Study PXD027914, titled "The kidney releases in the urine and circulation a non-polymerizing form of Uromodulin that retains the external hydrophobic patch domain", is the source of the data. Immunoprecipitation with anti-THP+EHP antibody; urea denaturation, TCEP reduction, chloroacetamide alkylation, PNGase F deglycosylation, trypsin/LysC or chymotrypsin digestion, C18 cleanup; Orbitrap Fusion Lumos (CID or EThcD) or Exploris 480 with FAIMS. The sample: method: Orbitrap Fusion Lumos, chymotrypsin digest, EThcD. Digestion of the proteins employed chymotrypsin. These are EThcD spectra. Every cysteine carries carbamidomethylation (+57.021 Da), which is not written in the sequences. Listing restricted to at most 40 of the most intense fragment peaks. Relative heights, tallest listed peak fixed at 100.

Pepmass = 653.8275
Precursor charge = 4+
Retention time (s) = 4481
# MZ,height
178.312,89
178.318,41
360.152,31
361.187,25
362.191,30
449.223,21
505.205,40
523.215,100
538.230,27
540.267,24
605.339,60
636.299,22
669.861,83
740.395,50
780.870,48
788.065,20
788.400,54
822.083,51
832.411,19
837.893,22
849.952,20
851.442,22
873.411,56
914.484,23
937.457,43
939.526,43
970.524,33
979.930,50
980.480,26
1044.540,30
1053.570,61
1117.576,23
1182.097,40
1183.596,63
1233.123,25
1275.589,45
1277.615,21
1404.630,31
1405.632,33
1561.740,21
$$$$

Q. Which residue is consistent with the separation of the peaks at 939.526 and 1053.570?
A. Spacing 114.044 -> asparagine (N), residue mass 114.043.

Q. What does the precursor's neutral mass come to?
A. 2611.281 Da, calculated as (m/z − 1.00728) × 4.

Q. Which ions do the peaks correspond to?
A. z10 at 1275.589; z11 +E at 1404.630; z12++ +R at 780.870; z13++ +N at 837.893; z14++ +A at 873.411; z15++ +K at 937.457; z20++ at 1183.596; z21+++ +E at 832.411; c7 at 740.395; c9 +KA at 939.526; c10 +N at 1053.570; c11++ +R at 605.339; c12++ +E at 669.861; c15++ +KMT at 849.952; c17++ +QI at 970.524; c19++ +M(+15.99)F at 1117.576; c20++ +E at 1182.097; c20+++ at 788.400; c21+++ +T at 822.083; z11+H at 1405.632; z12+H at 1561.740

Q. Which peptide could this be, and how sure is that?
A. TEAPLNPKANREKMTQIM(+15.99)FETF
P(correct): 0.99

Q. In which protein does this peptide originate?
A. Actin, cytoplasmic 2 (ACTG1, P63261), residues 106 to 127; number of other genes with the same peptide: 9.

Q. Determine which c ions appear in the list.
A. c7, c9, c10, c11, c12, c15, c17, c19, c20 and c21.